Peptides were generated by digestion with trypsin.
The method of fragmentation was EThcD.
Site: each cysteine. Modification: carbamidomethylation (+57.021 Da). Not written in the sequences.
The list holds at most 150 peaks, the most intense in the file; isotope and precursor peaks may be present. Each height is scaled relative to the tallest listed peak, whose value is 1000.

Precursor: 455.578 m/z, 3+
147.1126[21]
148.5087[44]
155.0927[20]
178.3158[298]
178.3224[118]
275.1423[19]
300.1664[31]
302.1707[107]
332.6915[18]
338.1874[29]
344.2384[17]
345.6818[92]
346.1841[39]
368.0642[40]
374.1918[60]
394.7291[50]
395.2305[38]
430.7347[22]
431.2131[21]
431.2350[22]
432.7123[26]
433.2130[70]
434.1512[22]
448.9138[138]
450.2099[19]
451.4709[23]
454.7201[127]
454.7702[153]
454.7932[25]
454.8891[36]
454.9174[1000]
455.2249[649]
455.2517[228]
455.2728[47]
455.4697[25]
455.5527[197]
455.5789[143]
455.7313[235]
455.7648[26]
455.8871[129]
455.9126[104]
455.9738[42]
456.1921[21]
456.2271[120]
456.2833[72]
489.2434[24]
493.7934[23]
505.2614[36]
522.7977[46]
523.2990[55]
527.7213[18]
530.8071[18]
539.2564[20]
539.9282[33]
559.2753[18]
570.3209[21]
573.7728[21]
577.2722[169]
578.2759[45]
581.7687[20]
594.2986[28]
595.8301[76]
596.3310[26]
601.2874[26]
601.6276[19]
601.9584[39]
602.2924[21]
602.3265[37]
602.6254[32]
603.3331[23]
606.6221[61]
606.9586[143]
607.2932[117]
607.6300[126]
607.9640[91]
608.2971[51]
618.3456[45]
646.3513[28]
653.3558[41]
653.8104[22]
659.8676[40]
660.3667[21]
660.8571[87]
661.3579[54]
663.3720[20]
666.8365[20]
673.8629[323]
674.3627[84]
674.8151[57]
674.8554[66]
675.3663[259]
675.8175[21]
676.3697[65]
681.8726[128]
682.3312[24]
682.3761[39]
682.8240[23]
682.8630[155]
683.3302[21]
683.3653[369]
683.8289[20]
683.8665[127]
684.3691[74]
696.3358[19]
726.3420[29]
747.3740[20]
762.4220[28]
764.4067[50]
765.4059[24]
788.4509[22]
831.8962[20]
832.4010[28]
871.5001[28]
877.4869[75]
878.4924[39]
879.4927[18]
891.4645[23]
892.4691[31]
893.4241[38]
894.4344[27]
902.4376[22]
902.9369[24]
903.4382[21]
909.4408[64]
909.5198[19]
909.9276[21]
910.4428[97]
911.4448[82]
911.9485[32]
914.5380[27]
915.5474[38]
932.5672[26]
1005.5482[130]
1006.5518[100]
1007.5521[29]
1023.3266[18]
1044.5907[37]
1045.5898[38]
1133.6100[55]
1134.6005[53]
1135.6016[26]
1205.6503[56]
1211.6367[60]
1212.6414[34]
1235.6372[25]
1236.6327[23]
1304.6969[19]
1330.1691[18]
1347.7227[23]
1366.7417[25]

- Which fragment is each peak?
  {"147.1126": "y1 +K", "505.2614": "y4 +QET", "618.3456": "y5 +L", "675.3663": "y6 +G", "338.1874": "y6++", "788.4509": "y7 +I", "394.7291": "y7++", "489.2434": "z4", "602.3265": "z5 +L", "871.5001": "z8 +VIG", "1211.6367": "z11 +QPD", "577.2722": "b5", "345.6818": "b6++ +I", "747.3740": "b7 +G", "374.1918": "b7++", "430.7347": "b8++ +L", "155.0927": "c1 +H", "594.2986": "c5", "764.4067": "c7 +IG", "877.4869": "c8 +L", "1005.5482": "c9 +Q", "1235.6372": "c11 +ET", "603.3331": "z5+H", "1212.6414": "z11+H", "455.5789": "prec+++", "682.8630": "prec++", "346.1841": "b6++ 13C", "395.2305": "y7++ 13C", "431.2350": "b8++ 13C", "578.2759": "b5 13C", "676.3697": "y6 13C", "765.4059": "c7 13C", "878.4924": "c8 13C", "879.4927": "c8 13C2", "1006.5518": "c9 13C", "1007.5521": "c9 13C2", "1236.6327": "c11 13C"}

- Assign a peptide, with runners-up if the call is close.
  - HQPDVIGLQETK - very high